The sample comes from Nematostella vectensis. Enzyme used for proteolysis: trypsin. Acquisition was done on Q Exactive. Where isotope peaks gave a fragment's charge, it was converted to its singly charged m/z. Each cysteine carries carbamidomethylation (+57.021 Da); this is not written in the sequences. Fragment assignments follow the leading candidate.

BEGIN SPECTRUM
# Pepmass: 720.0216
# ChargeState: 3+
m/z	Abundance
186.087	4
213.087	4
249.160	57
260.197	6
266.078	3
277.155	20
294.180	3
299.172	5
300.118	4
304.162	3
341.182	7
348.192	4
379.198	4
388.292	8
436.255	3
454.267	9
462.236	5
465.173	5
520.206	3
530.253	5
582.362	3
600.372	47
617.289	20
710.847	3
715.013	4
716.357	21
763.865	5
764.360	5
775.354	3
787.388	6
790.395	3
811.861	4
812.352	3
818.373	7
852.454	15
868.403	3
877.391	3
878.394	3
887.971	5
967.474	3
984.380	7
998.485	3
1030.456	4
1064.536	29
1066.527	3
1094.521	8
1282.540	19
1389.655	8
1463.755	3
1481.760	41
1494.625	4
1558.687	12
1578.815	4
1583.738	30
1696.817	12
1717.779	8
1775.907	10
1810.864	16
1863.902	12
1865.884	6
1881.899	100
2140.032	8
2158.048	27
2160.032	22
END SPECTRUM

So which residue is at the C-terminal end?
K, that is, lysine.

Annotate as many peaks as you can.
* 260.197 = y2
* 388.292 = y3
* 600.372 = y5
* 852.454 = y7
* 1064.536 = y9
* 1389.655 = y12
* 763.865 = y13²⁺
* 1583.738 = y14
* 1696.817 = y15
* 1810.864 = y16
* 1881.899 = y17
* 277.155 = b2
* 348.192 = b3
* 462.236 = b4
* 1094.521 = b10
* 1558.687 = b14
* 582.362 = y5-H2O
* 1863.902 = y17-H2O
* 249.160 = a2
* 1066.527 = a10
* 2158.048 = precursor
* 186.087 = int(AN)
* 213.087 = int(PD)
* 299.172 = int(IAN)
* 341.182 = int(PDK)
* 454.267 = int(PDKL)
* 465.173 = int(PDHD)
* 764.360 = y13²⁺+i

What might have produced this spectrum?
YIANLGHGMHPDHDPDKLK
Certainty: 99%